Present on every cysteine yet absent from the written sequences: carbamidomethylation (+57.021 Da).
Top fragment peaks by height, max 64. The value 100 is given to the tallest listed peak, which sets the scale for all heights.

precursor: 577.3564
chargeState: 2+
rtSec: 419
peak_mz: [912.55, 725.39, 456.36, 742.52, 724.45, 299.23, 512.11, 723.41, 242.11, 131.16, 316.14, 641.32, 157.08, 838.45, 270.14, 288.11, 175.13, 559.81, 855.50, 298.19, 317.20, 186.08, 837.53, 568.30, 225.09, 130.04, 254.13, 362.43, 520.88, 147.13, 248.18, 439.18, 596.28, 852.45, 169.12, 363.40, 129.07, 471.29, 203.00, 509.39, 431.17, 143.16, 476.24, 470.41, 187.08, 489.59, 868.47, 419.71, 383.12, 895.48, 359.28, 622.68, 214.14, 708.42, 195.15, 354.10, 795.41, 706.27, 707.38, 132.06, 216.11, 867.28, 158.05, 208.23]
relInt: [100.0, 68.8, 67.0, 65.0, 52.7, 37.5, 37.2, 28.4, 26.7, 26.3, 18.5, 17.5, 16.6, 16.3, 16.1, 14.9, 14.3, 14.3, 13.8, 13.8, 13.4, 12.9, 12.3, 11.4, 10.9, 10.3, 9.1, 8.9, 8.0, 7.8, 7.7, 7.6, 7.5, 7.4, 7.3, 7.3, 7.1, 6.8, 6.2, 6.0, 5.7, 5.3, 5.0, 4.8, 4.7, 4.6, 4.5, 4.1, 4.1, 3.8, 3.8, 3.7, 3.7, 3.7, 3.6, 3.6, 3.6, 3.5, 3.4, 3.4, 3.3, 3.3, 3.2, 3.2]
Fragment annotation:
- 157.08: y1-H2O
- 175.13: y1
- 214.14: a2
- 225.09: b2-NH3
- 242.11: b2
- 359.28: y3
- 456.36: y4 or b4
- 568.30: p-H2O^2
- 795.41: b7
- 895.48: y8-NH3
- 912.55: y8
Ranking:
  KITIQNPLAR: 0.90
Modified residues: none
Calculated mass: 1152.6979 Da

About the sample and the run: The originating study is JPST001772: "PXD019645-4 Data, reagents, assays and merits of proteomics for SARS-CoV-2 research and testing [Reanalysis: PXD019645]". The peptides come from proteins digested with trypsin. The instrument was Orbitrap Fusion Lumos. The fragment scans are low resolution (about ±0.5 m/z).